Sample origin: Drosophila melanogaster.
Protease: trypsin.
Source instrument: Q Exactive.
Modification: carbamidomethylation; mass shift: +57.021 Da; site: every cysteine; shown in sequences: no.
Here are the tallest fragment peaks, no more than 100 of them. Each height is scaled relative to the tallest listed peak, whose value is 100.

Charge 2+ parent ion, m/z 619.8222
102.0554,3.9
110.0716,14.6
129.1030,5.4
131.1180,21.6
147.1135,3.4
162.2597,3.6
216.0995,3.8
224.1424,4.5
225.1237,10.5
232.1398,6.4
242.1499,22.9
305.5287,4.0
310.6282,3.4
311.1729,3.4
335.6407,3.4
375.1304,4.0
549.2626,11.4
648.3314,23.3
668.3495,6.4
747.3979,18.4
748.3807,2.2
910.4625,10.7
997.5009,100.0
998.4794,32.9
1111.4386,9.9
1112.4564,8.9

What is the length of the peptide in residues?
The peptide has 11 residues.

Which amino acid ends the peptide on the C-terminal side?
That is arginine (R).

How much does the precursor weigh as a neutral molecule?
In daltons, 1237.630, from (m/z − 1.00728) × 2.

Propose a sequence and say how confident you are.
LQSYVVTSEGR (99%)

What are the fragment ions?
y2 at 232.1398, y5 at 549.2626, y6 at 648.3314, y7 at 747.3979, y8 at 910.4625, y9 at 997.5009, b2 at 242.1499, b2-H2O at 224.1424, b2-NH3 at 225.1237, b3-H2O at 311.1729, int QS at 216.0995, imm. E at 102.0554